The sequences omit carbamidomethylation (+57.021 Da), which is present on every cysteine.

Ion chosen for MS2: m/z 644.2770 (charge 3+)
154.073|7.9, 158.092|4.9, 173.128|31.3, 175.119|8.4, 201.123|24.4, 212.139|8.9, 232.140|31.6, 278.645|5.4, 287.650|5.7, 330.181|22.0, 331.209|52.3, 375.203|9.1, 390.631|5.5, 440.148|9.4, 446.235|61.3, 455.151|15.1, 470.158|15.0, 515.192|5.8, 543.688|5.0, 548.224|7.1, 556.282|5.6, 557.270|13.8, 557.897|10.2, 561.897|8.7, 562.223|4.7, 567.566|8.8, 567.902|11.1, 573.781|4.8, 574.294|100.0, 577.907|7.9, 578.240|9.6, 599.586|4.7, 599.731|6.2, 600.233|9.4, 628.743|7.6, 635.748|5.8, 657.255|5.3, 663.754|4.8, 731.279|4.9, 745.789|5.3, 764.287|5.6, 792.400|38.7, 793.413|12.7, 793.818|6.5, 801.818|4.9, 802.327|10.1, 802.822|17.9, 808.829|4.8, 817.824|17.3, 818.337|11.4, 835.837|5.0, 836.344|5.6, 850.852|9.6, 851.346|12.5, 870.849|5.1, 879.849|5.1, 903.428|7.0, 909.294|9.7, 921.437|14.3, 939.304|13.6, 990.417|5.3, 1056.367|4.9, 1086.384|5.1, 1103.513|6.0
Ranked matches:
1. LSPPYSSPQEFAQDVGR plus an iron(III) ion in place of three protons (+52.911 Da), site not determined, 90%
Precursor neutral mass: 1929.809 Da
Fragment ions: y1-NH3 (158.092), a2 (173.128), y1 (175.119), b2 (201.123), y2 (232.140), y5-H2O++ (278.645), y5++ (287.650), y3 (331.209), y4 (446.235), y5-H2O (556.282), y5-NH3 (557.270), y5 (574.294), y10++ (600.233), y7 (792.400)

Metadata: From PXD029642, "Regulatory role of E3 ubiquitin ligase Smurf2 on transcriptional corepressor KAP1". The biological source of the sample is Homo sapiens. Experimental condition: strain: HEK293T; material: cells; genotype: FLAG-KAP1 overexpression. The enzyme used for digestion was trypsin. Which instrument and fragmentation? Q Exactive and HCD.